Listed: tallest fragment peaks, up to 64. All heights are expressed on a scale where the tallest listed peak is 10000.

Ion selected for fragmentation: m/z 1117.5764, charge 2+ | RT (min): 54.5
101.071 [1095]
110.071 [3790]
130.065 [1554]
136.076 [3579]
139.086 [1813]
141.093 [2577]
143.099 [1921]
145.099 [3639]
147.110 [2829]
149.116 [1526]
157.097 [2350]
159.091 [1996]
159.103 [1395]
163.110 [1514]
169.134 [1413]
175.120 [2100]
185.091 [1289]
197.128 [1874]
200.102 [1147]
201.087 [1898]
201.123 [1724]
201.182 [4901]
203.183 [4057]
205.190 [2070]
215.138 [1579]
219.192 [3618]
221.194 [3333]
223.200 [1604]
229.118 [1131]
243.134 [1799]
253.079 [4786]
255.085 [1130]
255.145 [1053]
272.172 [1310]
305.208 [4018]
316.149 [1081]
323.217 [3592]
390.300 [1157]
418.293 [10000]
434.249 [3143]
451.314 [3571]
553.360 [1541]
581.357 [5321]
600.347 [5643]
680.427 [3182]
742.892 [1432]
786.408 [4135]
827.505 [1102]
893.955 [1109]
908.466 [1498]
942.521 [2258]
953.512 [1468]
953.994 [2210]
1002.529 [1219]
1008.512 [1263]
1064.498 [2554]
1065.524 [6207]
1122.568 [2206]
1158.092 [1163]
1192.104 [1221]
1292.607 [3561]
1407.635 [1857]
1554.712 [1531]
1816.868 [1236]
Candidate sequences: {"[iTRAQ8plex]-LYVFN[Deamidated]LDYDADLQSPR": "99%"}
Modified residues: an iTRAQ 8-plex tag on the N-terminus and deamidation on N5
Theoretical neutral mass: 2233.1210 Da
Share of listed intensity explained: 34%
Backbone bonds with an ion: 10 of 15
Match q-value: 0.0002
Observed mass: 2233.138 Da
Peak assignments:
m/z 175.120: y1
m/z 272.172: y2
m/z 600.347: y5
m/z 786.408: y7
m/z 1064.498: y9
m/z 1292.607: y11
m/z 1407.635: y12
m/z 1554.712: y13
m/z 418.293: b1
m/z 581.357: b2
m/z 680.427: b3
m/z 827.505: b4
m/z 942.521: b5
m/z 255.145: y2-NH3
m/z 390.300: a1
m/z 553.360: a2
m/z 101.071: Imm-Q
m/z 136.076: Imm-Y

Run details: Sample species: Penaeus vannamei. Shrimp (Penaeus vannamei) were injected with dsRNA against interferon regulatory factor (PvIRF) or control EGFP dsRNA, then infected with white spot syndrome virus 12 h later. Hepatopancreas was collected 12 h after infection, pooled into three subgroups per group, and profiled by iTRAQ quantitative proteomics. Sample details: material: hepatopancreas; treatment: white spot syndrome virus infection; time: 12 h post infection. Peptides were generated by digestion with trypsin. Acquisition was done on Q Exactive HF.